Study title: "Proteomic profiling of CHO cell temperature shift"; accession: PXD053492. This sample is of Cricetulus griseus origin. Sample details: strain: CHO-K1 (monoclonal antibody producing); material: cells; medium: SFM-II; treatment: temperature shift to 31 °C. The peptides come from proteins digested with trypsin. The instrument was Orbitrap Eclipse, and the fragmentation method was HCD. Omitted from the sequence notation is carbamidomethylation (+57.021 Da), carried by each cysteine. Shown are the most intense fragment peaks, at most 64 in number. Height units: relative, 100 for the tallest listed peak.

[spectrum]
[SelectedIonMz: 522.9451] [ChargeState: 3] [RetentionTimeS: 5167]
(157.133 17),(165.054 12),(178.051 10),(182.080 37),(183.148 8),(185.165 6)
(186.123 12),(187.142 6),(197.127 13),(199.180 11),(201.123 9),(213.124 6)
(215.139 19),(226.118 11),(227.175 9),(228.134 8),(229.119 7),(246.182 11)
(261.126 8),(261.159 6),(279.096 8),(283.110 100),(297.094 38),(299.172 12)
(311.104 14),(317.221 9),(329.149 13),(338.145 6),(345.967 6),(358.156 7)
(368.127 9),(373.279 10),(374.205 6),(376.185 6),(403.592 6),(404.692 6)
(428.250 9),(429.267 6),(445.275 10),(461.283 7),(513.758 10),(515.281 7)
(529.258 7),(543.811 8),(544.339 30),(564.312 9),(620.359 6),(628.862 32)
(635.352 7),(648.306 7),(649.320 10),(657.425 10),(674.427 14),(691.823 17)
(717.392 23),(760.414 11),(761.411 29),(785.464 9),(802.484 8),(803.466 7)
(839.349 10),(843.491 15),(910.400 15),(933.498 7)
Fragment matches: 246.182 = y2, 283.110 = a2, 299.172 = internal VQA, 311.104 = b2, 317.221 = y3, 368.127 = b3, 428.250 = y4-NH3, 445.275 = y4, 543.811 = y10++, 544.339 = y5, 620.359 = y12-NH3++, 628.862 = y12++, 657.425 = y6, 839.349 = b7, 843.491 = y8, 910.400 = b8
Proposed peptide: M(+31.99)FGIDKDAIVQAVK (high)
Modified residues: dioxidation on M1
Formula: C69H115N17O22S
Monoisotopic mass: 1565.8123 Da
Precursor error: +0.7 ppm
Share of listed intensity explained: 37%
Cleavages seen: 10 of 13
From protein: Transketolase (Tkt, G3GUU5)
Precursor neutral mass: 1565.813 Da
Residues whose order the peaks leave open: M1-F2, D5-K6, V13-K14